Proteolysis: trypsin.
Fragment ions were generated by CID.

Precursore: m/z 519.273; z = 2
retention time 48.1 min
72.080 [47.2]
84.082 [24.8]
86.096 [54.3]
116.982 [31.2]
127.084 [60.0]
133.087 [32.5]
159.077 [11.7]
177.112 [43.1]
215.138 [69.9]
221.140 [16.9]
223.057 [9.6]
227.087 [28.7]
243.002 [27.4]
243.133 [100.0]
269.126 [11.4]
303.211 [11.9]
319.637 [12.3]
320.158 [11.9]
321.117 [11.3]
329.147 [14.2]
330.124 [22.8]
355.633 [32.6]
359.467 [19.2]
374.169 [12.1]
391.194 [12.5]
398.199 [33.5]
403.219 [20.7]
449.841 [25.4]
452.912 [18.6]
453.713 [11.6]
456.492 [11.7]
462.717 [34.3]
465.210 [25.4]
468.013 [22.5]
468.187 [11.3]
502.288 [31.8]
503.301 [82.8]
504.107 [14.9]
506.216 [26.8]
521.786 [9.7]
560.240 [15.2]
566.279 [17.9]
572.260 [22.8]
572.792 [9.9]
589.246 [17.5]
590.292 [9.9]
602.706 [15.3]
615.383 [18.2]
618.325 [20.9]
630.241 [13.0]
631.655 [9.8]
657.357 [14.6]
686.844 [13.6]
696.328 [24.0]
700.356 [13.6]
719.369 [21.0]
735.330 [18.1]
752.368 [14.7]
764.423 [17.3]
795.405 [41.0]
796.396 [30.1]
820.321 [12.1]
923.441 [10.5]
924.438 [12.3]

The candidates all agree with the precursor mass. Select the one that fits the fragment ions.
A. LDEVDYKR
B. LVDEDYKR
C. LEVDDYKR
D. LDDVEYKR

The answer is C.

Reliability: 90%
Peak annotations: imm. V at 72.08, imm. K-NH3 at 84.08, imm. L/I at 86.10, a2 at 215.14, b2 at 243.13, y2 at 303.21, y6++ at 398.20, y7-H2O++ at 453.71, y7++ at 462.72, b5 at 572.26, y5 at 696.33, b6 at 735.33, y6 at 795.41, y7 at 924.44